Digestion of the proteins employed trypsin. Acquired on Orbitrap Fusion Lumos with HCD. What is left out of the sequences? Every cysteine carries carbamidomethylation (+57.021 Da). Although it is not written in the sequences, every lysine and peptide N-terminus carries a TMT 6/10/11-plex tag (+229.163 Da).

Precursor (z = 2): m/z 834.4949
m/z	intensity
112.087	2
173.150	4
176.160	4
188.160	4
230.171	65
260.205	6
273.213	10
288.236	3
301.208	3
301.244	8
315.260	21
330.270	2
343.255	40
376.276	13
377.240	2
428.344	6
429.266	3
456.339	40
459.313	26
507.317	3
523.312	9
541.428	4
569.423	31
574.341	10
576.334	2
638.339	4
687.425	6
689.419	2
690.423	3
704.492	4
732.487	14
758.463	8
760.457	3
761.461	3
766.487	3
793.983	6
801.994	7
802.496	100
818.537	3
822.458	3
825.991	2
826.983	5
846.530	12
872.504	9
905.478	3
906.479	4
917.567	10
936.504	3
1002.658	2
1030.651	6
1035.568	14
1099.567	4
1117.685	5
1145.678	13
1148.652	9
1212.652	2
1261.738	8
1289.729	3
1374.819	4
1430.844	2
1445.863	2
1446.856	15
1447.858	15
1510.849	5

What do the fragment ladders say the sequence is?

The precursor's neutral mass is 1666.975 Da, given m/z 834.4949 and charge 2+.

y series read C-terminus first; origin at water plus a proton (19.018):
y1 376.276: +357.258 = K(+229.16)
y2 523.312: +147.036 = M(+15.99)
y3 638.339: +115.027 = D
y5 822.458: +184.119 = tentatively A + L/I, order unknown
y6 936.504: +114.046 = N
y7 1099.567: +163.063 = Y
y8 1212.652: +113.085 = L/I
Subtracting the last y ion from MH+: 455.33 = a mass that would fit L/I + L/I, after taking off the terminal +229.16

For the b series, read from the N-terminus and start from a proton (1.007):
b1 343.255: +342.248 = L/I with the terminal +229.16
b2 456.339: +113.084 = L/I
b3 569.423: +113.084 = L/I
b4 732.487: +163.064 = Y
b5 846.530: +114.043 = N
b6 917.567: +71.037 = A
b7 1030.651: +113.084 = L/I
b8 1145.678: +115.027 = D
Going from the last b ion to the whole peptide (MH+ minus water): 504.29 = tentatively K(+229.16) + M(+15.99), order unknown

Matched to LLLYNALDM(ox)K, 1666.973 Da calc. These steps cannot tell L from I.

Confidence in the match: very high
Explained peaks: y1+ (376.28), y2+ (523.31), y3+ (638.34), y5+ (822.46), y6+ (936.50), y7+ (1099.57), y8+ (1212.65), b1+ (343.26), b2+ (456.34), b3+ (569.42), b4+ (732.49), b5+ (846.53), b6+ (917.57), b7+ (1030.65), b8+ (1145.68), y2-CH4SO+ (459.31), y3-CH4SO+ (574.34), y4-CH4SO+ (687.43), y5-CH4SO+ (758.46), y6-CH4SO+ (872.50), y7-CH4SO+ (1035.57), y8-CH4SO+ (1148.65), y9-CH4SO+ (1261.74), a1+ (315.26), a2+ (428.34), a3+ (541.43), a4+ (704.49), a5+ (818.54), a7+ (1002.66), a8+ (1117.69), precursor-CH4SO++ (802.50), intact tag (230.17)